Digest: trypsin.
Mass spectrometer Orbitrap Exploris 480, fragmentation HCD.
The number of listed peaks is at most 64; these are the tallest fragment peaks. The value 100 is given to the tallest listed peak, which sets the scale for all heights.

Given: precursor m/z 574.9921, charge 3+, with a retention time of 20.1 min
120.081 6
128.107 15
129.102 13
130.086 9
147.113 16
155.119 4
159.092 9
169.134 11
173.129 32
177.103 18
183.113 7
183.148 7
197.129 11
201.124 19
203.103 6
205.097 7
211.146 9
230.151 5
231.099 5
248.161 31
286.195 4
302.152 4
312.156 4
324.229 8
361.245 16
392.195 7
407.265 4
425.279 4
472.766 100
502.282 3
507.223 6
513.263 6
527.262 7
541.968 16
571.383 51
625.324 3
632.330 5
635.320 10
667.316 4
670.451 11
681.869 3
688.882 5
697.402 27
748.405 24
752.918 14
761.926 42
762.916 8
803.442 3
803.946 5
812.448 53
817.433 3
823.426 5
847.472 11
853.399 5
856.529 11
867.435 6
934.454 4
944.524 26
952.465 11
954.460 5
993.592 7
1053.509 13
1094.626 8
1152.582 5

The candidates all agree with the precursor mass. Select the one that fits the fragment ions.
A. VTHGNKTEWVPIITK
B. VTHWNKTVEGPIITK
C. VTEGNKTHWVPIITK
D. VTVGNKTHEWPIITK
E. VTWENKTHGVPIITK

C

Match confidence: near certain, 99%
Peak labels: y14^2+ (812.448), y5 (571.383), y13^2+ (761.926), a2 (173.129), y2 (248.161), y12^2+ (697.402), b2 (201.124), y14^3+ (541.968), y1 (147.113), y3 (361.245), y13-18^2+ (752.918), y1-18 (129.102), b9 (1053.509), y6 (670.451), internal VP (197.129), y7 (856.529), internal VP-28 (169.134), immonium W (159.092), y1-17 (130.086), internal PI (211.146), internal PII (324.229), y8 (993.592), internal PI-28 (183.148), b9^2+ (527.262), b2-18 (183.113), b8 (867.435), internal TE-28 (203.103), internal TE (231.099), y14-18^2+ iso1 (803.946), y2-18 (230.151), b10 (1152.582), internal PIIT (425.279), b3-18 (312.156), y5^2+ (286.195), b11^2+ (625.324), b12^2+ (681.869), y14-18^2+ (803.442)
Probable co-eluting peptide: GFPVIKDGGMK (2+, m/z 574.81): b2 (205.097), b3 (302.152), y4 (392.195), y5 (507.223), y6 (635.320), y7 (748.405), y8 (847.472), y9 (944.524)